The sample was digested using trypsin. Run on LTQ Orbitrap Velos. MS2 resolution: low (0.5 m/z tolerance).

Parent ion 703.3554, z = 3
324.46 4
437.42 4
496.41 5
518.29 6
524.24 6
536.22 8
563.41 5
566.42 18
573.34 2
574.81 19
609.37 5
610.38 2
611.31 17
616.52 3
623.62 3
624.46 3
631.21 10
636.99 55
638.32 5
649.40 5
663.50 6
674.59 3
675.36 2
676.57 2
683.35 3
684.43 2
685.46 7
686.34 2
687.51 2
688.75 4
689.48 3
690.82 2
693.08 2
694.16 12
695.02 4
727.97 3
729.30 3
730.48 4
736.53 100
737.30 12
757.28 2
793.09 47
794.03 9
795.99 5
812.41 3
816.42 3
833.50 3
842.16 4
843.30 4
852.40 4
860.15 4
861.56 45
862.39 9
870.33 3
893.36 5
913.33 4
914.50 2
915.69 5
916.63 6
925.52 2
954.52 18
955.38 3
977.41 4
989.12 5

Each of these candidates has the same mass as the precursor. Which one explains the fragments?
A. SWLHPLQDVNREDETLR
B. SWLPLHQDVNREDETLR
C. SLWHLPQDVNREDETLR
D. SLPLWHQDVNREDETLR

Which one? C, SLWHLPQDVNREDETLR.

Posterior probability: 99%
Annotated peaks:
518.29 → y4
566.42 → y9++
736.53 → y12++
793.09 → y13++
861.56 → y14++
574.81 → y14+++
954.52 → y15++
636.99 → y15+++
524.24 → b4
977.41 → b8